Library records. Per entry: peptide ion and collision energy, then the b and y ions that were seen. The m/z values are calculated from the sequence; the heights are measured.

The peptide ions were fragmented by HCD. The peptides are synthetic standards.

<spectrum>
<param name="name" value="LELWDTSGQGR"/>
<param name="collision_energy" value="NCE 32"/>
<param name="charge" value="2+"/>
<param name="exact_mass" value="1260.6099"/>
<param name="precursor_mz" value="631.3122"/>
<mz_values>175.1190 232.1404 243.1339 356.2180 360.1990 417.2205 453.7068 504.2525 510.2489 542.2973 605.3002 657.3243 720.3271 758.3719 906.4064 1019.4905 1148.5331</mz_values>
<intensity_values>5 5 100 18 2 12 3 17 3 5 47 2 90 1 77 43 6</intensity_values>
<ion>"y1" "y2" "b2" "b3" "y3" "y4" "y8++" "y5" "y9++" "b4" "y6" "b5" "y7" "b6" "y8" "y9" "y10"</ion>
</spectrum>

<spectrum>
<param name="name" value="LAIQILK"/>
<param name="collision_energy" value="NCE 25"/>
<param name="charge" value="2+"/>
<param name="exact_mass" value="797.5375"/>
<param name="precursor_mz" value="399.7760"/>
<mz_values>147.1128 185.1284 251.1734 260.1969 298.2125 307.7154 343.2340 373.2809 426.2711 501.3395 539.3552 614.4236 652.4392 685.4607</mz_values>
<intensity_values>11 45 1 15 3 12 1 18 14 22 7 100 1 73</intensity_values>
<ion>"y1" "b2" "y4++" "y2" "b3" "y5++" "y6++" "y3" "b4" "y4" "b5" "y5" "b6" "y6"</ion>
</spectrum>

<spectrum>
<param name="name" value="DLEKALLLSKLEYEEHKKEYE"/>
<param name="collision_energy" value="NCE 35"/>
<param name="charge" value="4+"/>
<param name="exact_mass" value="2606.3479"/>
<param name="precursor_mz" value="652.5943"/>
<mz_values>148.0604 229.1183 311.1237 358.1609 417.2112 549.3064 557.2930 568.2613 608.9720 627.7855 646.6667 670.3770 684.3614 692.3068 696.3563 783.4611 831.4476 833.4152 856.4123 912.9543 969.4964 1061.5570</mz_values>
<intensity_values>100 49 15 9 8 5 23 8 8 10 11 28 8 13 16 25 7 8 21 14 7 7</intensity_values>
<ion>"y1" "b2" "y2" "b3" "y6++" "b14+++" "b5" "y4" "y14+++" "y9++" "y15+++" "b6" "y16+++" "y10++" "y5" "b7" "y20+++" "y6" "y13++" "y14++" "y15++" "y17++"</ion>
</spectrum>

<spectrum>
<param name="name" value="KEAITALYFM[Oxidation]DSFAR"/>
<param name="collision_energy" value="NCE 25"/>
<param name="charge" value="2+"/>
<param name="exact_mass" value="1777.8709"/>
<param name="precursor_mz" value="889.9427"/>
<mz_values>175.1190 246.1561 258.1448 329.1819 393.2245 442.2660 480.2565 543.3137 595.2834 614.3508 727.4349 742.3188 825.8953 1037.5667 1052.4506 1165.5347 1184.6021 1236.5718 1299.6289 1337.6195 1450.7035 1521.7406</mz_values>
<intensity_values>19 9 25 27 5 62 48 33 11 53 80 15 6 11 100 57 5 45 16 73 9 6</intensity_values>
<ion>"y1" "y2" "b2" "b3" "y3" "b4" "y4" "b5" "y5" "b6" "b7" "y6" "y14++" "b9" "y8" "y9" "b10" "y10" "b11" "y11" "y12" "y13"</ion>
</spectrum>